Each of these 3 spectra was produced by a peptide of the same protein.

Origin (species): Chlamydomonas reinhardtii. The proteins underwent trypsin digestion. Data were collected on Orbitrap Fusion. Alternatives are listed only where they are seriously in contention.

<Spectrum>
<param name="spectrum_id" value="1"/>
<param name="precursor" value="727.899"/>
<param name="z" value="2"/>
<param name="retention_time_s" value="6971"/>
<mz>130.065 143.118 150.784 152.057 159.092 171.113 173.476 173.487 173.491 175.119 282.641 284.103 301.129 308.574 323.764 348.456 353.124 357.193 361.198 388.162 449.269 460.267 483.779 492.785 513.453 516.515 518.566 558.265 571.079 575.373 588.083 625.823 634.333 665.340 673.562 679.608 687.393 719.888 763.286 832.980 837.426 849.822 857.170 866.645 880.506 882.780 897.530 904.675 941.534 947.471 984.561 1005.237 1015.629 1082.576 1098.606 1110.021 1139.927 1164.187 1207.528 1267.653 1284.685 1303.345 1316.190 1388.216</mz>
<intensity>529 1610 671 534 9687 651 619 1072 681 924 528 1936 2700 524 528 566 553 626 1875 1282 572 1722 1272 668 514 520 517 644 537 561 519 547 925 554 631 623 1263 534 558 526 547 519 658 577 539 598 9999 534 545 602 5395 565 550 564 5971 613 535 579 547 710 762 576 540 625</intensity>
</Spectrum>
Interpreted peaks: y1 +R at 175.119, y2 +W at 361.198, y3 +V at 460.267, y5 +NL at 687.393, y7 +PL at 897.530, y7(2+) at 449.269, y8 +S at 984.561, y8(2+) at 492.785, y9 +N at 1098.606, y10 +W at 1284.685, b2 +AV at 171.113, b3 +W at 357.193, b5 +NS at 558.265, y7-NH3 at 880.506, y8-H2O(2+) at 483.779, y10-NH3 at 1267.653, y10-NH3(2+) at 634.333, a2 at 143.118, internal-WN at 301.129, internal-WNS at 388.162, immonium W at 159.092
Sequence: AVWNSPLNLVWR (confident, 99%)

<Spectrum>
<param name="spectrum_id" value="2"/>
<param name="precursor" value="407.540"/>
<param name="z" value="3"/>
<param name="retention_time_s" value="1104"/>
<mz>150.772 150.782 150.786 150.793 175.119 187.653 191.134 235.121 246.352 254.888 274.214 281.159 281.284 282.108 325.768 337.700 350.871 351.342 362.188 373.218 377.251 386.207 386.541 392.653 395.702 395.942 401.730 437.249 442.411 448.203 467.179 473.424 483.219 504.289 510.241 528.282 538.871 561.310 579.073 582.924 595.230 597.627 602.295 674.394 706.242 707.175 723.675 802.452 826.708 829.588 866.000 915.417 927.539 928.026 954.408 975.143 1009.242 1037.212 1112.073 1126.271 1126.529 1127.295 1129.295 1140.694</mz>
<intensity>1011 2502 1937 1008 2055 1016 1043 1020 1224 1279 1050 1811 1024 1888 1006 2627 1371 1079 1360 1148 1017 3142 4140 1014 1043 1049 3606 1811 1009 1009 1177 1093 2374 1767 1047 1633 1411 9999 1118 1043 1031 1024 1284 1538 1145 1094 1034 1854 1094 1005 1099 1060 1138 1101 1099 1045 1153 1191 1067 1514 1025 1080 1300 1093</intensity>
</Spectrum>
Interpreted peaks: y1 +R at 175.119, y4 +SNK at 504.289, y5 +G at 561.310, y5(2+) at 281.159, y6 +L at 674.394, y6(2+) at 337.700, y7(2+) +A at 373.218, y8 +G at 802.452, y8(2+) at 401.730, y9(2+) +A at 437.249, y11-H2O(2+) at 528.282, b6-CH4SO at 483.219, precursor-CH4SO(3+) at 386.207, precursor-CH4SO(3+) isotope at 386.541
Sequence: M(ox)EAAGALGSNKR (confident, 99%)

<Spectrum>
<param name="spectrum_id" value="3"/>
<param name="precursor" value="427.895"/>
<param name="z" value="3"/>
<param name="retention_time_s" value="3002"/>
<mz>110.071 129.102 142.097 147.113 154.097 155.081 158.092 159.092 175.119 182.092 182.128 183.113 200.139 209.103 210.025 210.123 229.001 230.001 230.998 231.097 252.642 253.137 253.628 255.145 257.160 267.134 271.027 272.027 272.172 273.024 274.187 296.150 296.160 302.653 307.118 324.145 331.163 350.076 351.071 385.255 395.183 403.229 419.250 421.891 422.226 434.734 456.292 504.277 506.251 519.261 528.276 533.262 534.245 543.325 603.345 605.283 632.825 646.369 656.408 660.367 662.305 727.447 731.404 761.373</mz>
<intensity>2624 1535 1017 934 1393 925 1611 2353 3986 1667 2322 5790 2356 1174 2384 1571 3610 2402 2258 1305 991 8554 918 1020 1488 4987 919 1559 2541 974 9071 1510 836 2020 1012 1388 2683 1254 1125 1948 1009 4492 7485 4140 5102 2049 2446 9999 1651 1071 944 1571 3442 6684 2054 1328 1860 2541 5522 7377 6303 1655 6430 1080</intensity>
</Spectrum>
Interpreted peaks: y1 +R at 175.119, y2 +V at 274.187, y3 +E at 403.229, y4 +T at 504.277, y4(2+) at 252.642, y5 +V at 603.345, y6 +G at 660.367, y7 +A at 731.404, y8(2+) +H at 434.734, y1-NH3 at 158.092, y2-NH3 at 257.160, y9-NH3(2+) at 519.261, b2-H2O at 210.123, b4-H2O at 533.262, b4-NH3 at 534.245, b4-H2O(2+) at 267.134, b5-NH3 at 605.283, b5-H2O(2+) at 302.653, b6-NH3 at 662.305, b6-H2O(2+) at 331.163, b7-NH3 at 761.373, a2 at 200.139, precursor-H2O(3+) at 421.891, internal-HA at 209.103, internal-TE at 231.097, internal-WH-CO at 296.150, internal-WH at 324.145, internal-WHA at 395.183, immonium H at 110.071, immonium W at 159.092, precursor-H2O(3+) isotope at 422.226
Sequence: QVWHAGVTEVR (confident, 99%)

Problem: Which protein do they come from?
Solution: Uncharacterized protein (CHLRE_03g204500v5, A0A2K3DZ68).

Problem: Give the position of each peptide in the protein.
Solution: MEAAGALGSNKR (647-658), AVWNSPLNLVWR (673-684), QVWHAGVTEVR (725-735).

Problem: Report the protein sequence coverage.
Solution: The peptides include 35 of the 858 residues of the protein (4%).